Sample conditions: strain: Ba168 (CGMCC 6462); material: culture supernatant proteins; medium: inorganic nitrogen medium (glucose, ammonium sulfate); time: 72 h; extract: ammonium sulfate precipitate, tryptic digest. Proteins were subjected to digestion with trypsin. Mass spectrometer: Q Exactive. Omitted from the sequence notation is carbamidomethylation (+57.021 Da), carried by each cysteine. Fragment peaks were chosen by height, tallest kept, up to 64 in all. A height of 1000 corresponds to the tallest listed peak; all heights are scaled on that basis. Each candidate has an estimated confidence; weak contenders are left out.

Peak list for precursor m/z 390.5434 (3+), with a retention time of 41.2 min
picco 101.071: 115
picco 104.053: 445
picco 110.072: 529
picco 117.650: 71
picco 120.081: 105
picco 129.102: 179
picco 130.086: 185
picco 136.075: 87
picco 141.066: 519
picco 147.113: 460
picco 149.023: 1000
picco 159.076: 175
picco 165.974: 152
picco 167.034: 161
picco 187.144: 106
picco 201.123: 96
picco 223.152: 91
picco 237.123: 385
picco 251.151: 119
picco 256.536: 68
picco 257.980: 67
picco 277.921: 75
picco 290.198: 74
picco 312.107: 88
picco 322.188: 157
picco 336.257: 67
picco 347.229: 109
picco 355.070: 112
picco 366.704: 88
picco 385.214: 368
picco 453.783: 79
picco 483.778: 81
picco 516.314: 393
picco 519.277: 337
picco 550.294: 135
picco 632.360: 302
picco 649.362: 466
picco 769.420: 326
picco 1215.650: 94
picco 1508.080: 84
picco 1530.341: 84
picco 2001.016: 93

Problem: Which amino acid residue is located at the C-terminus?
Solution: Lysine, written K.

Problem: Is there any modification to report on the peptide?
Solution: No modifications to list.

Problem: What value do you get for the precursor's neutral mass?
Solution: By the relation M = (m/z − 1.00728) × 3, M is 1168.608 Da.

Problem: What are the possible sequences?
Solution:
#1 ADTLHLGDSLK | 99%

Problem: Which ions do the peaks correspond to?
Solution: immonium H at 110.072, y1 at 147.113, y7^2 at 385.214, y5 at 519.277, y7 at 769.420, y6 at 632.360, y1-NH3 at 130.086, y1-H2O at 129.102, a2 at 159.076, y3 at 347.229